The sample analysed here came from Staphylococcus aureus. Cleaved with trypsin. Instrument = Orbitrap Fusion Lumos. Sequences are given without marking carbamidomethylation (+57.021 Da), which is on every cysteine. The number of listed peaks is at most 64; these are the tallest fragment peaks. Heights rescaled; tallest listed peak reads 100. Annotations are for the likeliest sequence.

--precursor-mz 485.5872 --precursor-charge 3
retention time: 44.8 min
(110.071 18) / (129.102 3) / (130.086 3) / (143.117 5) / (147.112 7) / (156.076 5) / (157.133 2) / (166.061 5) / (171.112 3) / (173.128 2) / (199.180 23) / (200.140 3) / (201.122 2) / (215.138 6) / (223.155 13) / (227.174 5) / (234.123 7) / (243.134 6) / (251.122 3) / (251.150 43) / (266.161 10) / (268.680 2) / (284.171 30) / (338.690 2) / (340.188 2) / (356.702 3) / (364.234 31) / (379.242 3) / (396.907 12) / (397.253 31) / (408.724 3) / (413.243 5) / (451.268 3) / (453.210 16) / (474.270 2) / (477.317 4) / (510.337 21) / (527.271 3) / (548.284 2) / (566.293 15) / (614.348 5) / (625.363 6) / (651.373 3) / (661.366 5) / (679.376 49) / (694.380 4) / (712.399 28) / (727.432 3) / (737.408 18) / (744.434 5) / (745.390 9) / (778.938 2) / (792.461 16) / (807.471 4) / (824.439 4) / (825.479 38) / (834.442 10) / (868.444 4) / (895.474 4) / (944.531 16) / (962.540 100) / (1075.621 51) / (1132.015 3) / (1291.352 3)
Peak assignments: {"147.112": "y1", "284.171": "y2", "527.271": "y4", "737.408": "y6", "824.439": "y7", "895.474": "y8", "171.112": "b2", "129.102": "y1-H2O", "130.086": "y1-NH3", "266.161": "y2-H2O", "143.117": "a2", "110.071": "imm H"}
Best match: VAIEM(ox)ASPLGWHK, 0.90
Monoisotopic mass: 1453.7388 Da
Precursor mass error: +0.7 ppm
Cleavages seen: 7 of 12
From protein: Transketolase (tkt, P66962)
Residues: 609-621
Precursor neutral mass: 1453.740 Da
Stretches of unproven order: V1-A2, I3-M5, P8-L9, G10-W11